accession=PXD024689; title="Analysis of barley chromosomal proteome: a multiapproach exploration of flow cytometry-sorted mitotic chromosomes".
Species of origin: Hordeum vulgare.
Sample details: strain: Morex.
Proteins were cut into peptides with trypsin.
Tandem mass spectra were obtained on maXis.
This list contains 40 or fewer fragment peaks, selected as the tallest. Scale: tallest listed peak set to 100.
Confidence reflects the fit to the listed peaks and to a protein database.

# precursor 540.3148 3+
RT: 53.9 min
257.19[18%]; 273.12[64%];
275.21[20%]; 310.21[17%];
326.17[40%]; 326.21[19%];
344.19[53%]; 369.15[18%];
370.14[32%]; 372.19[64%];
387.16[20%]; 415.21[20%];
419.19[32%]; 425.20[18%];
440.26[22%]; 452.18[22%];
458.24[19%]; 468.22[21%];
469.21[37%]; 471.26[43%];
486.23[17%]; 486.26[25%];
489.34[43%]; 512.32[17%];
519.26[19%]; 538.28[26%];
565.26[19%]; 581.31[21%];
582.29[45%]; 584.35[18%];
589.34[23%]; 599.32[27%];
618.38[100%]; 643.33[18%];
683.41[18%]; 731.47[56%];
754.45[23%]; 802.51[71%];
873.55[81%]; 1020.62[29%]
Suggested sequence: LNTGNVFAALETLKK - high
Modified residues: none | Theoretical neutral mass: 1617.9090 Da | Explained intensity: 49% | Bond coverage: 7 of 14 | Source protein: Predicted protein (LOC123442984, F2EFS3) | Organism: Hordeum vulgare | Observed mass: 1617.923 Da
Peak assignments:
y2 275.21
y4 489.34
y5 618.38
y6 731.47
y7 802.51
y8 873.55
y9 1020.62
b6 599.32
b6-H2O 581.31
b6-NH3 582.29
int. NTG 273.12
int. TGNV 372.19
int. NTGN 387.16